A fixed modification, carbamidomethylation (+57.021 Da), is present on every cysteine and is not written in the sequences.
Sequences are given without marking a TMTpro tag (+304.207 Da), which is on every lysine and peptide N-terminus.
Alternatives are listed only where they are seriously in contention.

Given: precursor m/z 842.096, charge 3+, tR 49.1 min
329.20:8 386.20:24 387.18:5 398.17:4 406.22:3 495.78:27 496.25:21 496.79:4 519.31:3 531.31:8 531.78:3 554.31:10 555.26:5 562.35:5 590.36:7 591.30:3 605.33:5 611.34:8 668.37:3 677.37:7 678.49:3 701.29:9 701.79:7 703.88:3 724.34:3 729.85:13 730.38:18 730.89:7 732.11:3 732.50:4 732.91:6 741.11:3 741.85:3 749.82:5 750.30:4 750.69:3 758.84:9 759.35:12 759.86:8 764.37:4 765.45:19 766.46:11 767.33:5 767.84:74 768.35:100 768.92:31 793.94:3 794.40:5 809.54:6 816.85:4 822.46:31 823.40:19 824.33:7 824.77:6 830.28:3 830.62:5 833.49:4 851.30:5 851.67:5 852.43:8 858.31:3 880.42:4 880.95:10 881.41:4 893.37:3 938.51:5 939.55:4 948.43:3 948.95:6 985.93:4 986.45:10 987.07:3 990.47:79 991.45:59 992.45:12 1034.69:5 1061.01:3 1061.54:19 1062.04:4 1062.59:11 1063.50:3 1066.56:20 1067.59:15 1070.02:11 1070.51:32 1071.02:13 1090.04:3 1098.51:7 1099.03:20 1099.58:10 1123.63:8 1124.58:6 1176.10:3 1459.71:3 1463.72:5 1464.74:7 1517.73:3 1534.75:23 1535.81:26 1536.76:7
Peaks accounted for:
* 329.20 = y3 +PGR
* 386.20 = y4 +G
* 554.31 = y6 +PA
* 611.34 = y7 +G
* 668.37 = y8 +G
* 765.45 = y9 +P
* 822.46 = y10 +G
* 893.37 = y11 +A
* 990.47 = y12 +P
* 495.78 = y12 2+
* 1061.54 = y13 +A
* 531.31 = y13 2+
* 701.29 = y16 2+ +PDQ
* 729.85 = y17 2+ +G
* 793.94 = y18 2+ +Q
* 406.22 = b1 +T
* 519.31 = b2 +L
* 590.36 = b3 +A
* 677.37 = b4 +S
* 764.37 = b5 +S
* 938.51 = b7 +SS
* 1066.56 = b8 +Q
* 1123.63 = b9 +G
* 1463.72 = b12 +PDQ
* 732.50 = b12 2+
* 1534.75 = b13 +A
* 768.35 = b13 2+
* 852.43 = b15 2+ +PA
* 986.45 = b19 2+
* 1070.51 = b21 2+ +PA
* 1099.03 = b22 2+ +G
* 833.49 = b6-H2O
* 1517.73 = b13-NH3
* 758.84 = b13-H2O 2+
* 387.18 = y4 iso1
* 555.26 = y6 iso1
* 591.30 = b3 iso1
* 678.49 = b4 iso1
* 766.46 = y9 iso1
* 823.40 = y10 iso1
* 991.45 = y12 iso1
* 1067.59 = b8 iso1
* 1124.58 = b9 iso1
* 1535.81 = b13 iso1
Best candidate: TLASSSSQGPDQAPAGPGGPAGPGR (very strong)
Theoretical neutral mass: 2523.2638 Da
Cleavages seen: 18 of 24
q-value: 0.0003
Protein: Adenylate cyclase (KY5_4103c, A0A291QBN7)
Order not fixed by the main ion series: P10-Q12, P20-A21, P23-R25

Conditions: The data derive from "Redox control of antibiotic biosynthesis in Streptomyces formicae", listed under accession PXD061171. Organism(s): Streptomyces formicae. Experimental condition: material: whole-cell biomass; medium: SFM agar; time: 5 days growth. Digestion was done with trypsin. Which instrument and fragmentation? Orbitrap Eclipse and CID. The fragment scans are low resolution (about ±0.5 m/z).